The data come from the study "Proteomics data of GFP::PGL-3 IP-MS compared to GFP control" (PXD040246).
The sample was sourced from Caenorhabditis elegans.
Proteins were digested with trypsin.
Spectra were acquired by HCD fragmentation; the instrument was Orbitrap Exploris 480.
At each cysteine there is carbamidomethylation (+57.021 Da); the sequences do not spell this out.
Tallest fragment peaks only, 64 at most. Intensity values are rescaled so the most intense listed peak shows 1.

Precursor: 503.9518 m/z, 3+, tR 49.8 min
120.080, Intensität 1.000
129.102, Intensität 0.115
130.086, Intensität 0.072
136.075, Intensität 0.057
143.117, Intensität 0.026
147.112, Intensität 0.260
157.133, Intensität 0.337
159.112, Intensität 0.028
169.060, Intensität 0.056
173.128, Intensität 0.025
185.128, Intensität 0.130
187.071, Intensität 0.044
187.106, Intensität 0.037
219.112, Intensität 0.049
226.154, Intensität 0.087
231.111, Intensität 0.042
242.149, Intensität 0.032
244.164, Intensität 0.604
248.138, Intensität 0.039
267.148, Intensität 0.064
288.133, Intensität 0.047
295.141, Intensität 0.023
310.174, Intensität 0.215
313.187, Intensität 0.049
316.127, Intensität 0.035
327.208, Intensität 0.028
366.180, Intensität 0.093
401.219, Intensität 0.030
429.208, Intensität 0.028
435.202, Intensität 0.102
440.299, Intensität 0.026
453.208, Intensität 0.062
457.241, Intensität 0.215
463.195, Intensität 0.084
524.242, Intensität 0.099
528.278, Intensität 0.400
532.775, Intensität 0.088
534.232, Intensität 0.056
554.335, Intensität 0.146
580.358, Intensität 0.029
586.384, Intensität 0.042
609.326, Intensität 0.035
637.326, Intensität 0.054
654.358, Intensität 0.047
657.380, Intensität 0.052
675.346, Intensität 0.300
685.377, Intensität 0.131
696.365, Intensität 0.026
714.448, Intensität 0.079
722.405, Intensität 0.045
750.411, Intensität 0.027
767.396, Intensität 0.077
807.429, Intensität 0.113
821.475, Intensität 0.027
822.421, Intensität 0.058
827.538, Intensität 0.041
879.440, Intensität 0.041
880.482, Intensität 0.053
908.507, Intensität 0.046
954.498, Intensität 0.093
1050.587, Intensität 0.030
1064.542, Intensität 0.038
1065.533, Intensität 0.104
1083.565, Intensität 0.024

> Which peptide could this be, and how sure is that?
1. ALQFGLLASHLDPK (99%)

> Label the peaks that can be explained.
imm. F (120.080), y1-H2O (129.102), y1-NH3 (130.086), y1 (147.112), a2 (157.133), b2 (185.128), y2-H2O (226.154), int LQ (242.149), y2 (244.164), b3 (313.187), int SHLD (453.208), y5 (609.326), y12-H2O²⁺ (654.358), y6 (696.365), y7 (767.396), y8 (880.482), y10 (1050.587)